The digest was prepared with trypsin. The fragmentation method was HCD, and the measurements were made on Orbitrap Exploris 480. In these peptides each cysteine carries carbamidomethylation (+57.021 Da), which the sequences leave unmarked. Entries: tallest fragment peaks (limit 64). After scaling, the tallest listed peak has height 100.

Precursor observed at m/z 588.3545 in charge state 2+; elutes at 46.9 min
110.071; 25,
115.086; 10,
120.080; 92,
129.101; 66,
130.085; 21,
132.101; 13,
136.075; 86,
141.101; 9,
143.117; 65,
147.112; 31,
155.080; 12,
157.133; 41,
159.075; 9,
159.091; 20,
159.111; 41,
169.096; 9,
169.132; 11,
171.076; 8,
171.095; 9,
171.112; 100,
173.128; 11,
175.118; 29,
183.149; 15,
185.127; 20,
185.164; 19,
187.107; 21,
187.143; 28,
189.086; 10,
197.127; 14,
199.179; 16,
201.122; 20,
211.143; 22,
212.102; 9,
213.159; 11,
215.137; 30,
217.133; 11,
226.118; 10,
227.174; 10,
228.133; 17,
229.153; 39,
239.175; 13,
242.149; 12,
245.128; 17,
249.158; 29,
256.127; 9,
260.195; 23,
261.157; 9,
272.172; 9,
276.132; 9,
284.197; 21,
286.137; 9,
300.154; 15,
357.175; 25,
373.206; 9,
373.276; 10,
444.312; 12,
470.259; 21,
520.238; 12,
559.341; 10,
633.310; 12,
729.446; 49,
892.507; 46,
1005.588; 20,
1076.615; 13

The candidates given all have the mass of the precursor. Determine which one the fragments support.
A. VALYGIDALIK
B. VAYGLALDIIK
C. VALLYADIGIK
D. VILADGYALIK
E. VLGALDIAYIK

The answer is VALYGIDALIK, option A.

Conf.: almost certain, 99%
Ions assigned: 129.101 [y1-H2O], 130.085 [y1-NH3], 136.075 [imm. Y], 143.117 [a2], 147.112 [y1], 171.112 [b2], 260.195 [y2], 284.197 [b3], 286.137 [internal GID], 300.154 [internal IDA], 357.175 [internal GIDA], 373.276 [y3], 444.312 [y4], 559.341 [y5], 729.446 [y7], 892.507 [y8], 1005.588 [y9]